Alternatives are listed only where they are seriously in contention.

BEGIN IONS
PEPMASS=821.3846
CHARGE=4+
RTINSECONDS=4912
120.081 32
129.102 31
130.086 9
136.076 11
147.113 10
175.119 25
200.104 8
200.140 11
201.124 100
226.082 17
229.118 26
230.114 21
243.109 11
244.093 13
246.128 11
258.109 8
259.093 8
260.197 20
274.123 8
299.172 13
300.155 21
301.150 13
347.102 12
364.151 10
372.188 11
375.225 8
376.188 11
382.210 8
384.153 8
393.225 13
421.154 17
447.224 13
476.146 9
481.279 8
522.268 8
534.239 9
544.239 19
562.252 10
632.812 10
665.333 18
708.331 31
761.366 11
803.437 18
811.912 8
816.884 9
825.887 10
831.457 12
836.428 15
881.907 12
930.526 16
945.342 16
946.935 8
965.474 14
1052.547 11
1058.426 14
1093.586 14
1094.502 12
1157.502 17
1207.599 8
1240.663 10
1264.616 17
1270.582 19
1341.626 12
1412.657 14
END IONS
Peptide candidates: {"DIFAAKELENEENQEEQGLEEKGEEFAR isolated at M+1": "90%"}
Mods: none
Elemental formula: C139H213N37O55
Monoisotopic mass: 3280.5008 Da
Protein: Protein NOXP20 (FAM114A1, Q8IWE2)
Protein's organism: Homo sapiens
Observed mass: 3281.509 Da (M+1 peak)
Interpreted peaks:
175.119	y1 +R
393.225	y3 +FA
522.268	y4 +E
708.331	y6 +GE
836.428	y7 +K
965.474	y8 +E
1207.599	y10 +LE
1264.616	y11 +G
632.812	y11++
761.366	y13++ +EQ
825.887	y14++ +E
946.935	y16++ +NQ
229.118	b2 +DI
376.188	b3 +F
447.224	b4 +A
201.124	a2
816.884	precursor-NH3++++
1094.502	precursor+++
299.172	int QGL
300.155	int GLE
120.081	imm(F)

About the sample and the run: Taxon: Homo sapiens. Recorded for this sample: clinical group: histologically normal; time: fetal; material: liver; extract: basic reversed-phase peptide fractionation; method: basic reversed-phase fractionation, LTQ Orbitrap Elite; fraction: 10. The proteins were cleaved with trypsin. MS/MS fragmentation: HCD.